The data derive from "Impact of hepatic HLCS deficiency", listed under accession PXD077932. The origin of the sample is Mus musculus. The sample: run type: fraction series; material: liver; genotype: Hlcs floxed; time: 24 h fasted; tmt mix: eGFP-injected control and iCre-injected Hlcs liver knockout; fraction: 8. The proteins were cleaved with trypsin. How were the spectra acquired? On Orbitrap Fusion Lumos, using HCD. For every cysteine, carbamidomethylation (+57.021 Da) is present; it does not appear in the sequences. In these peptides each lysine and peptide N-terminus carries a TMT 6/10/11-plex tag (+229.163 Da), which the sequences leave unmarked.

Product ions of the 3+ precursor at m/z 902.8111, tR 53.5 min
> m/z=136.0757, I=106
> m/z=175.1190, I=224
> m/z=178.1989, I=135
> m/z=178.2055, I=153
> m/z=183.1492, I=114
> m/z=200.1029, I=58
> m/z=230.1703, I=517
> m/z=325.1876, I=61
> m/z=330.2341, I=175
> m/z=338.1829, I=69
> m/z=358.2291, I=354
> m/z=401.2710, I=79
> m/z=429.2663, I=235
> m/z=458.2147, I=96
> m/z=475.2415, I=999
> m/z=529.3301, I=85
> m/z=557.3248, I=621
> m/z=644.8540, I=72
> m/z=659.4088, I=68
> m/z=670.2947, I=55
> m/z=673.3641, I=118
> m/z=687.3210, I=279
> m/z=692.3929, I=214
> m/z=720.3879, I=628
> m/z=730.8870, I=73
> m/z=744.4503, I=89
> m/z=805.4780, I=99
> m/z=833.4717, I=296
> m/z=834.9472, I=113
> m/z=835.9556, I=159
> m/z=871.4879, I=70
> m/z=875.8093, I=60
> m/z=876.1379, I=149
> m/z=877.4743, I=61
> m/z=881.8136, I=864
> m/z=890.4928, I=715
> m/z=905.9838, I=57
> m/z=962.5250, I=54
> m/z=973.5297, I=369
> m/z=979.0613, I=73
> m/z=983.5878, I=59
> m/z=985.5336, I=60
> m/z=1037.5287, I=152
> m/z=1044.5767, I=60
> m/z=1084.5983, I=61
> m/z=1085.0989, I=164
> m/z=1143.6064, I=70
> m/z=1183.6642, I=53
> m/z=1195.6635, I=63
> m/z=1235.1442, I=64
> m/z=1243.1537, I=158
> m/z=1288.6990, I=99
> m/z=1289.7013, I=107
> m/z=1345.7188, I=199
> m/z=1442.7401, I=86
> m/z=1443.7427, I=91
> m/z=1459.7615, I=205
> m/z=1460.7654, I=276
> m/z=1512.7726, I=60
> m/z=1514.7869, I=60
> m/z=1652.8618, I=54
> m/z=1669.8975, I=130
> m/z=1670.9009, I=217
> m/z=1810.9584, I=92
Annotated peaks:
y1+ +R: 175.1190
y2+ +Y: 338.1829
y3+ +H: 475.2415
y5+ +PD: 687.3210
y6+ +K: 1044.5767
y8+ +PF: 1288.6990
y8++: 644.8540
y9+ +G: 1345.7188
y9++: 673.3641
y10+ +N: 1459.7615
y12+ +PI: 1669.8975
b1+ +Q: 358.2291
b2+ +A: 429.2663
b3+ +Q: 557.3248
b4+ +Y: 720.3879
b5+ +L: 833.4717
b6+ +G: 890.4928
b7+ +M[+15.9949]: 1037.5287
y3-NH3+: 458.2147
y5-NH3+: 670.2947
y10-NH3+: 1442.7401
y12-NH3+: 1652.8618
b7-CH4SO+: 973.5297
b9-CH4SO+: 1183.6642
a1+: 330.2341
a2+: 401.2710
a3+: 529.3301
a4+: 692.3929
a5+: 805.4780
internal AQ: 200.1029
internal PIN: 325.1876
internal GPFK: 659.4088
imm Y: 136.0757
cleaved tag: 230.1703
y8+ M+1: 1289.7013
y10-NH3+ M+1: 1443.7427
y10+ M+1: 1460.7654
y12+ M+1: 1670.9009
Best candidate: QAQYLGM[+15.9949]PINGPFKPDHYR 99%
Modifications: oxidation on M7
Elemental formula: C118[13C]8H190N30[15N]2O32S
Monoisotopic mass: 2705.4154 Da
Precursor error: -1.4 ppm